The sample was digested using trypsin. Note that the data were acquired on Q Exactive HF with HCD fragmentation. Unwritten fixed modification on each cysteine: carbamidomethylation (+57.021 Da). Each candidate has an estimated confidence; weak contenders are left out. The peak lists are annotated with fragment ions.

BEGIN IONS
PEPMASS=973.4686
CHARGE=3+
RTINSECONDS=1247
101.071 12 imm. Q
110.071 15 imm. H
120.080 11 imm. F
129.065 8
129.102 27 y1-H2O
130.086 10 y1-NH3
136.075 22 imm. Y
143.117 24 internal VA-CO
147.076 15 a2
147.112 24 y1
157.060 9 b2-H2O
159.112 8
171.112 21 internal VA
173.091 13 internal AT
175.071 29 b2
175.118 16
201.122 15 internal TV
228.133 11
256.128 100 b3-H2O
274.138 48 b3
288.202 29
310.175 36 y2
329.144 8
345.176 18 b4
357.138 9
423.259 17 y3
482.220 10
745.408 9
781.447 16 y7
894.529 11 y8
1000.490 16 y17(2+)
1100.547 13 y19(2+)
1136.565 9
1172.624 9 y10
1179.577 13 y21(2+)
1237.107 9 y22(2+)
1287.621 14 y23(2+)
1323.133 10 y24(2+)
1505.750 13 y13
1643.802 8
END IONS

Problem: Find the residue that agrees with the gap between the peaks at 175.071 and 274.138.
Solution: A gap of 99.067 fits valine (V), residue mass 99.068.

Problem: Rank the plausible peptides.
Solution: SSVATDSATVTQQHGFEYDIGTSLLYK
Reliability: 99%

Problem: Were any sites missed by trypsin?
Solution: No missed sites.